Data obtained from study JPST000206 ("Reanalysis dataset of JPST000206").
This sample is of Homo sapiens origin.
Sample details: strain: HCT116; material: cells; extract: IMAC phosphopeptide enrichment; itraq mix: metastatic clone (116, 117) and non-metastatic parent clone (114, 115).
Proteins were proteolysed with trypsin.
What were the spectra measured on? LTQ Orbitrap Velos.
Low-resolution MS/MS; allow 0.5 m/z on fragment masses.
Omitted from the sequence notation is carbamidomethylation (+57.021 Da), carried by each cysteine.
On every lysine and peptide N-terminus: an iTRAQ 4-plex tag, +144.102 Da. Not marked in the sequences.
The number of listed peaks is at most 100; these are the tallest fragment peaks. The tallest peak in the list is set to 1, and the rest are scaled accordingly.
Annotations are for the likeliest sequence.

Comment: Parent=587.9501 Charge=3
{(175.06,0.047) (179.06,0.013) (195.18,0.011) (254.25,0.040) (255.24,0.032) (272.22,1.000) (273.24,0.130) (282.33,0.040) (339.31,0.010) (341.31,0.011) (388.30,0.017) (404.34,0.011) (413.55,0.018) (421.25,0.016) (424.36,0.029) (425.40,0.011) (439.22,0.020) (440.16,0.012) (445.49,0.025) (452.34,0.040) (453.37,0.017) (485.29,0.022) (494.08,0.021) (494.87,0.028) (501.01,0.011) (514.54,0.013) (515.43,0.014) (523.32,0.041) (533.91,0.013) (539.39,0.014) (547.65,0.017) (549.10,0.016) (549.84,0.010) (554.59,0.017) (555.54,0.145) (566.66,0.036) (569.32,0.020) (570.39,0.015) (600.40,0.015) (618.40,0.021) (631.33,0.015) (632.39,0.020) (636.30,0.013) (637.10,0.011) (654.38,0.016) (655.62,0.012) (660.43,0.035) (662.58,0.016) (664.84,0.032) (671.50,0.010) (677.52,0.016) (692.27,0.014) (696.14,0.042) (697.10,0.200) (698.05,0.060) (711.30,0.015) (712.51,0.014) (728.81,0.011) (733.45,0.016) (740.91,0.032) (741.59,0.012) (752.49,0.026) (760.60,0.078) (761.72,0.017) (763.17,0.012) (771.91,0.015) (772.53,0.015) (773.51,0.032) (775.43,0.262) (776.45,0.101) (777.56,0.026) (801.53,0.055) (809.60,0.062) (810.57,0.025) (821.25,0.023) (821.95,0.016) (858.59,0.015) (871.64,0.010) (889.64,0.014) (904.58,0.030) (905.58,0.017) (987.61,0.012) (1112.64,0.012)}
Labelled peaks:
* 175.06 = y1
* 272.22 = y2
* 282.33 = b1
* 424.36 = a3
* 445.49 = y6-H3PO4 2+
* 452.34 = b3
* 485.29 = y6-H2O 2+
* 523.32 = b4
* 555.54 = parent-H3PO4 3+
* 632.39 = a5
* 660.43 = b5
* 697.10 = b10-H3PO4 2+
* 740.91 = y11 2+
* 760.60 = y5-H3PO4
* 761.72 = y5-H3PO4 isotope
* 775.43 = b6
* 776.45 = b6 isotope
* 904.58 = b7
* 905.58 = b7 isotope
Proposed peptides:
  HGLAHDEM[Oxidation]KS[Phospho]PR: firm, 99%
PTMs: oxidation on M8 and phosphorylation on S10
Elemental formula: C65[13C]6H117N22[15N]2O24PS
Mass error: +0.7 ppm
Bond coverage: 8 of 11
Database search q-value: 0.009
Organism: Homo sapiens
Neutral mass: 1760.828 Da
Stretches of unproven order: G2-L3, M8-S10